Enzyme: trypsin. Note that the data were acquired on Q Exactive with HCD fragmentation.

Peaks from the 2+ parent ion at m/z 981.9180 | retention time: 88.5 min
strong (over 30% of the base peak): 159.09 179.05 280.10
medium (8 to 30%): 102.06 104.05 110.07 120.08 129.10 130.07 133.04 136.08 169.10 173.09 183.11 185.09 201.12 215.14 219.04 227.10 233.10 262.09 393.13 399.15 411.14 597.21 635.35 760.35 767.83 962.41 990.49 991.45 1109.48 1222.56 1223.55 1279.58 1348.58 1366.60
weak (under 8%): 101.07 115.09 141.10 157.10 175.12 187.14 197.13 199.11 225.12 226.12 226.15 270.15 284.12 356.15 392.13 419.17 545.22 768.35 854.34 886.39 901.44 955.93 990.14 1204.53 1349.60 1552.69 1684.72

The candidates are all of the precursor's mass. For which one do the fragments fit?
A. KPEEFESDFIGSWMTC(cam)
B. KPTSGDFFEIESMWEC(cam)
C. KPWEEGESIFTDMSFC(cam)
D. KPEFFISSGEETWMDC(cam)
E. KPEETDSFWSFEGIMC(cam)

KPEEFESDFIGSWMTC(cam) (A). For the b and y ions, the match counts are 12 for A, 2 for B, 2 for C, 2 for D and 2 for E.

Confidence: 0.99
Peak annotations: {"102.06": "immonium E", "104.05": "immonium M", "120.08": "immonium F", "133.04": "immonium C(cam)", "159.09": "immonium W", "179.05": "y1", "199.11": "PE-28 internal", "226.15": "b2", "227.10": "PE internal", "233.10": "MT internal", "262.09": "y2-18", "280.10": "y2", "356.15": "PEE internal", "393.13": "y3-18", "411.14": "y3", "419.17": "WMT internal", "597.21": "y4", "760.35": "b6", "767.83": "b13-18^2", "768.35": "b13-17^2", "962.41": "b8", "1109.48": "b9", "1222.56": "b10", "1279.58": "b11", "1349.60": "b12-17", "1366.60": "b12", "1552.69": "b13"}